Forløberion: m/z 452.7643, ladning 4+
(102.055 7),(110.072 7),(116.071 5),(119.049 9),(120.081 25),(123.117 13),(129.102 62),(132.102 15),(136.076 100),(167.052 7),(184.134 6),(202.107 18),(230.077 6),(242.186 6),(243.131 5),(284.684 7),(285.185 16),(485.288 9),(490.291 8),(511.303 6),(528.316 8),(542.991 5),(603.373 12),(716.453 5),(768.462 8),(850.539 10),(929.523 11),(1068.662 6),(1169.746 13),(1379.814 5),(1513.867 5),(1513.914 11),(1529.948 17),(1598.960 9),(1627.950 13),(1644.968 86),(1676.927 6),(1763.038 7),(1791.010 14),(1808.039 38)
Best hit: YDNMKKALKLLKTEL (strong)
Formula: C82H142N20O23S
Theoretical neutral mass: 1807.0277 Da
Mass error: +0.2 ppm
From protein: Anterior gradient protein 2 homolog (Agr2, O88312)
Residues: 161-175
Order not shown by the fragments: N3-K9, K12-E14
Fragment matches:
(102.055 7) = Imm-E,(110.072 7) = n/a,(116.071 5) = n/a,(119.049 9) = n/a,(120.081 25) = n/a,(123.117 13) = n/a,(129.102 62) = n/a,(132.102 15) = y1,(136.076 100) = Imm-Y,(167.052 7) = n/a,(184.134 6) = n/a,(202.107 18) = n/a,(230.077 6) = internal DN,(242.186 6) = internal LK,(243.131 5) = y2-H2O,(284.684 7) = n/a,(285.185 16) = n/a,(485.288 9) = n/a,(490.291 8) = y4,(511.303 6) = n/a,(528.316 8) = n/a,(542.991 5) = n/a,(603.373 12) = y5,(716.453 5) = y6,(768.462 8) = n/a,(850.539 10) = n/a,(929.523 11) = n/a,(1068.662 6) = n/a,(1169.746 13) = n/a,(1379.814 5) = n/a,(1513.867 5) = n/a,(1513.914 11) = n/a,(1529.948 17) = y13,(1598.960 9) = n/a,(1627.950 13) = y14-NH3,(1644.968 86) = y14,(1676.927 6) = b14,(1763.038 7) = n/a,(1791.010 14) = n/a,(1808.039 38) = precursor

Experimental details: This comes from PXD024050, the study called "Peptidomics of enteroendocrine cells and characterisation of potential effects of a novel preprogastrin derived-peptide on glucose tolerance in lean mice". Material from Mus musculus was analysed. Digestion enzyme: none used. Mass spectrometer used: Q Exactive.